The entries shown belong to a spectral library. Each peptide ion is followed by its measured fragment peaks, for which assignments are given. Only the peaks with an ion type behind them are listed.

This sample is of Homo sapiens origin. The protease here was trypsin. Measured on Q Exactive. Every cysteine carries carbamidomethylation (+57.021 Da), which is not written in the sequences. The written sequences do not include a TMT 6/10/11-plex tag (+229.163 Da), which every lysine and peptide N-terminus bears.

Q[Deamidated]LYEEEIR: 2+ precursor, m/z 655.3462
productMz:112.087; h:9.2; ann:Imm-R-NH3
productMz:136.076; h:33.0; ann:Imm-Y
productMz:158.092; h:24.1; ann:y1-NH3
productMz:175.119; h:100.0; ann:y1
productMz:215.139; h:12.8; ann:int(EI-CO)
productMz:230.170; h:83.0; ann:tag ion
productMz:241.081; h:13.6; ann:int(EE-H2O)
productMz:243.134; h:7.1; ann:int(EI)
productMz:249.159; h:6.6; ann:int(LY-CO)
productMz:259.092; h:13.0; ann:int(EE)
productMz:265.118; h:6.8; ann:int(YE-CO)
productMz:271.176; h:17.8; ann:y2-NH3
productMz:277.154; h:7.1; ann:int(LY)
productMz:288.202; h:83.4; ann:y2
productMz:293.113; h:11.8; ann:int(YE)
productMz:331.217; h:27.1; ann:a1
productMz:359.212; h:55.7; ann:b1
productMz:388.135; h:7.6; ann:int(EEE)
productMz:406.197; h:6.2; ann:int(LYE)
productMz:417.245; h:16.6; ann:y3
productMz:422.154; h:10.6; ann:int(YEE)
productMz:444.300; h:14.1; ann:a2
productMz:472.296; h:46.0; ann:b2
productMz:546.288; h:22.0; ann:y4
productMz:551.198; h:7.5; ann:int(YEEE)
productMz:607.364; h:13.4; ann:a3
productMz:635.359; h:48.2; ann:b3
productMz:736.405; h:15.5; ann:a4
productMz:764.400; h:50.2; ann:b4
productMz:838.393; h:8.4; ann:y6
productMz:865.447; h:16.8; ann:a5
productMz:893.443; h:46.2; ann:b5
productMz:951.477; h:26.8; ann:y7
productMz:994.492; h:10.4; ann:a6
productMz:1022.484; h:21.4; ann:b6
Estimated probability: 99%

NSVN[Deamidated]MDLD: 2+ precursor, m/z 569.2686
productMz:134.044; h:4.0; ann:y1
productMz:219.079; h:15.8; ann:int(N[Deamidated]M-CO)
productMz:229.118; h:5.8; ann:y2-H2O
productMz:230.170; h:32.5; ann:tag ion
productMz:247.074; h:15.1; ann:int(N[Deamidated]M)
productMz:247.128; h:9.0; ann:y2
productMz:316.217; h:5.6; ann:a1
productMz:344.212; h:30.1; ann:b1
productMz:362.101; h:11.1; ann:int(N[Deamidated]MD)
productMz:403.249; h:24.4; ann:a2
productMz:413.234; h:8.7; ann:b2-H2O
productMz:431.244; h:75.8; ann:b2
productMz:502.317; h:24.5; ann:a3
productMz:512.302; h:6.5; ann:b3-H2O
productMz:530.312; h:34.6; ann:b3
productMz:645.339; h:100.0; ann:b4
productMz:776.378; h:12.5; ann:b5
productMz:891.404; h:44.3; ann:b6
Estimated probability: 99%

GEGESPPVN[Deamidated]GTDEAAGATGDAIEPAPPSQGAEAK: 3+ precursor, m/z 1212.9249
productMz:141.102; h:6.2; ann:int(PA-CO)
productMz:169.097; h:9.1; ann:int(PA)
productMz:195.113; h:4.5; ann:int(PP)
productMz:230.169; h:18.8; ann:tag ion
productMz:244.092; h:4.9; ann:int(GDA)
productMz:256.092; h:4.8; ann:int(GES-H2O)
productMz:274.102; h:12.5; ann:int(GES)
productMz:282.144; h:6.8; ann:int(SPP)
productMz:294.181; h:5.1; ann:int(PPV)
productMz:345.139; h:9.5; ann:int(ATGD)
productMz:376.275; h:25.0; ann:y1
productMz:388.239; h:4.4; ann:a2
productMz:409.207; h:16.6; ann:int(PPVN[Deamidated])
productMz:410.202; h:9.5; ann:int(PPSQ)
productMz:416.233; h:11.8; ann:b2
productMz:447.312; h:32.6; ann:y2
productMz:473.254; h:7.8; ann:b3
productMz:508.781; h:10.1; ann:y8++
productMz:557.307; h:100.0; ann:y9++
productMz:574.302; h:14.6; ann:a4
productMz:576.354; h:20.4; ann:y3
productMz:602.296; h:50.1; ann:b4
productMz:647.391; h:11.4; ann:y4
productMz:661.333; h:24.3; ann:a5
productMz:671.317; h:17.7; ann:b5-H2O
productMz:689.328; h:86.1; ann:b5
productMz:704.412; h:40.3; ann:y5
productMz:768.370; h:5.8; ann:b6-H2O
productMz:786.381; h:8.5; ann:b6
productMz:815.441; h:7.6; ann:y6-NH3
productMz:832.470; h:10.0; ann:y6
productMz:919.500; h:17.2; ann:y7
productMz:954.506; h:18.7; ann:a8
productMz:982.501; h:41.8; ann:b8
productMz:1016.553; h:30.4; ann:y8
productMz:1095.596; h:6.4; ann:y9-H2O
productMz:1097.527; h:25.8; ann:b9
productMz:1113.606; h:83.2; ann:y9
productMz:1154.549; h:5.7; ann:b10
productMz:1184.643; h:5.3; ann:y10
productMz:1281.697; h:28.6; ann:y11
productMz:1370.622; h:4.4; ann:b12
productMz:1392.729; h:5.4; ann:y12-H2O
productMz:1410.739; h:4.3; ann:y12
productMz:1570.697; h:3.9; ann:b14
Estimated probability: 99%

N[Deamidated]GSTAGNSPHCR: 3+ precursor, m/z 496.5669
productMz:110.071; h:29.9; ann:Imm-H
productMz:112.086; h:7.8; ann:Imm-R-NH3
productMz:158.092; h:8.4; ann:y1-NH3
productMz:172.071; h:11.8; ann:int(GN)
productMz:173.091; h:6.1; ann:int(TA)
productMz:175.119; h:38.5; ann:y1
productMz:207.123; h:10.8; ann:int(PH-CO)
productMz:230.170; h:34.7; ann:tag ion
productMz:235.119; h:40.8; ann:int(PH)
productMz:236.607; h:27.1; ann:y3++
productMz:285.133; h:11.3; ann:y4++
productMz:298.097; h:11.8; ann:int(HC)
productMz:318.122; h:15.9; ann:y2-NH3
productMz:335.149; h:37.4; ann:y2
productMz:345.197; h:97.0; ann:b1
productMz:374.225; h:5.5; ann:a2
productMz:395.150; h:6.0; ann:int(PHC)
productMz:402.219; h:29.7; ann:b2
productMz:455.183; h:23.0; ann:y3-NH3
productMz:461.255; h:27.4; ann:a3
productMz:471.240; h:22.9; ann:b3-H2O
productMz:472.208; h:50.0; ann:y3
productMz:489.250; h:46.4; ann:b3
productMz:552.234; h:16.2; ann:y4-NH3
productMz:562.303; h:36.8; ann:a4
productMz:569.261; h:100.0; ann:y4
productMz:572.287; h:62.4; ann:b4-H2O
productMz:590.298; h:59.6; ann:b4
productMz:633.339; h:18.5; ann:a5
productMz:656.292; h:23.0; ann:y5
productMz:661.336; h:23.3; ann:b5
productMz:690.363; h:7.5; ann:a6
productMz:718.356; h:46.6; ann:b6
productMz:770.337; h:11.9; ann:y6
productMz:804.402; h:6.9; ann:a7
productMz:810.329; h:14.3; ann:y7-NH3
productMz:827.357; h:24.7; ann:y7
productMz:832.400; h:10.9; ann:b7
productMz:881.368; h:6.4; ann:y8-NH3
productMz:898.391; h:9.1; ann:y8
Estimated probability: 99%